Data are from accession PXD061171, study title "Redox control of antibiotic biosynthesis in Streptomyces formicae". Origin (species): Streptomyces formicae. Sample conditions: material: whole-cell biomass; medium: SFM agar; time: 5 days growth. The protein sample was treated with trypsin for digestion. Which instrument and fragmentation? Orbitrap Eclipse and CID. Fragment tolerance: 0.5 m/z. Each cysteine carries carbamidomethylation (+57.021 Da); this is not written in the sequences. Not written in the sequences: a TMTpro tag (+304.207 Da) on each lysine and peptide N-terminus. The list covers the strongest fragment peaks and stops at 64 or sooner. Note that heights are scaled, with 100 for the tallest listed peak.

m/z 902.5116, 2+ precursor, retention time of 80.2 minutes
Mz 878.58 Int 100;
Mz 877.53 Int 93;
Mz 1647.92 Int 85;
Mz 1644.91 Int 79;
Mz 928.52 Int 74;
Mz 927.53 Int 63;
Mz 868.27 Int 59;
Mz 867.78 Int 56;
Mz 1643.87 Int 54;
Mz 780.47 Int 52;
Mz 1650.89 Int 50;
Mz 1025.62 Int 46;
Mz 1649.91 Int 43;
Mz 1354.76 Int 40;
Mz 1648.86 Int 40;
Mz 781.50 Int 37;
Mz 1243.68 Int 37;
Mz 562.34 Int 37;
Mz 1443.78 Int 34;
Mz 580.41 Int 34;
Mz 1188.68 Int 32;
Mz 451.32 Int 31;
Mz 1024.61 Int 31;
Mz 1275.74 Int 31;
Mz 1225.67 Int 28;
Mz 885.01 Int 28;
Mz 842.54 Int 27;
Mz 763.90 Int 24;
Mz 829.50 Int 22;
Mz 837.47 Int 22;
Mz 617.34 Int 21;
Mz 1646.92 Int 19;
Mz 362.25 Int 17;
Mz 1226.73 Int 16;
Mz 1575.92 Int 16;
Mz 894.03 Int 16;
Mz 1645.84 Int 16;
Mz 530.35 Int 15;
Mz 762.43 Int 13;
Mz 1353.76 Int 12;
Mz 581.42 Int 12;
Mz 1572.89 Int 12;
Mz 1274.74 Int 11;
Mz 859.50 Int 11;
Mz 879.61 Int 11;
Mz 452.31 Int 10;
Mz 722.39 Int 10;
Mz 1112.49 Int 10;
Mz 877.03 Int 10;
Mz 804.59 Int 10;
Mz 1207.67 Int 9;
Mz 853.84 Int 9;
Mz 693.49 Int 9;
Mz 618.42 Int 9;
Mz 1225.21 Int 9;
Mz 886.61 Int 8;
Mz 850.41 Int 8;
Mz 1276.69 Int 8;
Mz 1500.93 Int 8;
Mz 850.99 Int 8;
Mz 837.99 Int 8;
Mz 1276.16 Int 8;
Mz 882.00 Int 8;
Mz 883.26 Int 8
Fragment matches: 877.53 y5 | 927.53 b6 | 780.47 y4 or b5 | 562.34 y2-H2O | 580.41 y2 | 451.32 y1 | 1024.61 y6 | 617.34 b4 | 362.25 b1 | 530.35 b3 | 762.43 b5-H2O | 1353.76 b10 | 581.42 y2 isotope | 1274.74 y8 | 859.50 y5-H2O | 452.31 y1 isotope | 722.39 y10++ | 693.49 y3 | 618.42 b4 isotope
Possible peptides:
- GPASYFPSIEK - near certain, 99%
Formula: C72[13C]14H132N14[15N]4O23
Explained intensity: 28%
Bonds covered: 8 of 10
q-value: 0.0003
Source protein: DUF4287 domain-containing protein (KY5_0400c, A0A291Q1N6)
Location: 7-17
Protein's organism: Streptomyces formicae
Residues whose order the peaks leave open: P2-A3, P7-S8